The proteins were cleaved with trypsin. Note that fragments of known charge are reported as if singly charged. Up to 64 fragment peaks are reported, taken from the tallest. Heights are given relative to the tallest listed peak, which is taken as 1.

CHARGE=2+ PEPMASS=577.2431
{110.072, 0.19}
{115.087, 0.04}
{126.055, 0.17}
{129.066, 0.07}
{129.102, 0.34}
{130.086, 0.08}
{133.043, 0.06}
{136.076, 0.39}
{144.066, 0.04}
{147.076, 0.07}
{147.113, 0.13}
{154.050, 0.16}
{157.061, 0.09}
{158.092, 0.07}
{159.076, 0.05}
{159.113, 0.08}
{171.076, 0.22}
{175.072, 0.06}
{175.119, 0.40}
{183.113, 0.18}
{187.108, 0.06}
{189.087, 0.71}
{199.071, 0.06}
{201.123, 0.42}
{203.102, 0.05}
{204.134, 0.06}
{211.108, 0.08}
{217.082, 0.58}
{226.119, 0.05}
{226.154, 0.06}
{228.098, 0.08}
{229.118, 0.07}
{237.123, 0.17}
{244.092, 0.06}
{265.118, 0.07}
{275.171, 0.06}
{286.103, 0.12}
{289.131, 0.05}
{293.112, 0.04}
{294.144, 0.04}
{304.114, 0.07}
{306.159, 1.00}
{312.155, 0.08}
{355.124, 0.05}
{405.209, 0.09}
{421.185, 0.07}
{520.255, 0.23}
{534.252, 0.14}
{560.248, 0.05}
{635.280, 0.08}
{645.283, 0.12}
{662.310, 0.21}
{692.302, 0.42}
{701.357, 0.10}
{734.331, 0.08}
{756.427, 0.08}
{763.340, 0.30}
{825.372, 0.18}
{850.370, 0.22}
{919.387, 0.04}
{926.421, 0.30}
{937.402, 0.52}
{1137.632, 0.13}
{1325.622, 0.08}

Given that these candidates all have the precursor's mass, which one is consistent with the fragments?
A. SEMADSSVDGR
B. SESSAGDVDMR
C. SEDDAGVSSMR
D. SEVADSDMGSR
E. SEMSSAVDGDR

Candidate B. b and y ions matched in the spectrum: 3 for A, 11 for B, 4 for C, 3 for D and 4 for E.

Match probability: 99%
Annotation: 129.066 is internal-AG | 147.076 is internal-SS-CO | 157.061 is internal-SS-H2O | 158.092 is y1-NH3 | 159.076 is internal-SA | 175.072 is internal-SS | 175.119 is y1 | 189.087 is a2 | 199.071 is b2-H2O | 217.082 is b2 | 244.092 is internal-AGD | 286.103 is b3-H2O | 289.131 is y2-NH3 | 304.114 is b3 | 306.159 is y2 | 421.185 is y3 | 520.255 is y4 | 635.280 is y5 | 692.302 is y6 | 763.340 is y7 | 850.370 is y8 | 919.387 is y9-H2O | 937.402 is y9